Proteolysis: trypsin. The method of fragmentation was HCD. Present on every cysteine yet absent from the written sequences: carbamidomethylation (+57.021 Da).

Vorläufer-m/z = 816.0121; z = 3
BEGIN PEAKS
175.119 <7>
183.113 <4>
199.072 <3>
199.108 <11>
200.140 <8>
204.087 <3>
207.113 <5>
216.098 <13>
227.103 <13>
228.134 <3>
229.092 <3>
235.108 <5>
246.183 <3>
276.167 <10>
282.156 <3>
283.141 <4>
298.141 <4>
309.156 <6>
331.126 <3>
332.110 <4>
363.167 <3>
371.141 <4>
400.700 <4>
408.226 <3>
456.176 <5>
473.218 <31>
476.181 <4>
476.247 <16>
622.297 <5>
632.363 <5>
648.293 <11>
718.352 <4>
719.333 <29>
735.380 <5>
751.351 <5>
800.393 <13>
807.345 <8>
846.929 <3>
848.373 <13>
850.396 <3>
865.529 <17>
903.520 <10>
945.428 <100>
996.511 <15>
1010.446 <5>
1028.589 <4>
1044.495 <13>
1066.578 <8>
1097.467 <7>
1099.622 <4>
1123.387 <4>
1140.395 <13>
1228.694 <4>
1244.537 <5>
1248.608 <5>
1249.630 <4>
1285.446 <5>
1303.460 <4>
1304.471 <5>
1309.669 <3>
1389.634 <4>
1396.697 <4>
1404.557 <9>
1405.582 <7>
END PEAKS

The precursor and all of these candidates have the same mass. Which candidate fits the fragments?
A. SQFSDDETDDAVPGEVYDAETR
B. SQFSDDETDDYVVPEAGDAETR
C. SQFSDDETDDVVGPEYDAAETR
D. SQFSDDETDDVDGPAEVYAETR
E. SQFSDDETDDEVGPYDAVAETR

Answer: B (SQFSDDETDDYVVPEAGDAETR). Matches among the b and y ions: 6 for A, 13 for B, 6 for C, 6 for D and 6 for E.

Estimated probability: 0.99
Annotated peaks:
mz,ion
175.119,y1
199.072,b2-NH3
199.108,int PE-CO
207.113,int FS-CO
216.098,b2
227.103,int PE
235.108,int FS
276.167,y2
298.141,int PEA
332.110,int TDD
363.167,b3
473.218,y9++
476.247,y4
648.293,y6
719.333,y7
848.373,y8
945.428,y9
1044.495,y10
1140.395,b10
1285.446,b11-H2O
1303.460,b11
1304.471,b11 M+1